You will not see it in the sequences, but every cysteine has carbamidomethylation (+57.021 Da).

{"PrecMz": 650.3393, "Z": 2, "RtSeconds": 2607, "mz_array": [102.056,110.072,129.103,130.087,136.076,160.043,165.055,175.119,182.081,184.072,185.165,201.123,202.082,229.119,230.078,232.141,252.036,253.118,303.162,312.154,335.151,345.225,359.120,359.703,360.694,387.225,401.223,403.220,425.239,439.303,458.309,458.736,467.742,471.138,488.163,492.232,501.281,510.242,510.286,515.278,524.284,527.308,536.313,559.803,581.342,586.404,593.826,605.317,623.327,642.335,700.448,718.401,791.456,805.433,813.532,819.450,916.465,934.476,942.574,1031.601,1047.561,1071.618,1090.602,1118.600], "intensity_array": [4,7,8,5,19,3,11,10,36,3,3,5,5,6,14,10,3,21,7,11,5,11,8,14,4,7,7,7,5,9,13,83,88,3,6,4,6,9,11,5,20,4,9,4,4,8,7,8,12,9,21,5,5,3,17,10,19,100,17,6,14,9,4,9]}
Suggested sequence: ESHRLPVDIAY
How sure: 0.99
Modifications: none; Mass error: +1.7 ppm; Cleavages seen: 7 of 10; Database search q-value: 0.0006; Protein: Desmoplakin (DSP, P15924); Protein's organism: Homo sapiens
Peak assignments:
a1 102.056
imm H 110.072
imm Y 136.076
y1 182.081
DI-CO internal 201.123
DI internal 229.119
y2 253.118
b5-H2O^2+ 303.162
PVD internal 312.154
b6^2+ 360.694
b7-H2O^2+ 401.223
LPVD internal 425.239
b8-H2O^2+ 458.736
b8^2+ 467.742
b4-H2O 492.232
b4 510.242
b9-H2O^2+ 515.278
b9^2+ 524.284
b10^2+ 559.803
b5-H2O 605.317
b5 623.327
a7 791.456
b7 819.450
b8-H2O 916.465
b8 934.476
b9 1047.561
a10 1090.602
b10 1118.600

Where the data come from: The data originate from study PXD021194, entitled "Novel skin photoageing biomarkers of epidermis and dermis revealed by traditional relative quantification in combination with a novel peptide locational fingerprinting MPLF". Sample organism: Homo sapiens. Conditions of this sample: material: skin epidermis. Protease used: trypsin. Fragment spectra were generated by HCD and measured on Q Exactive.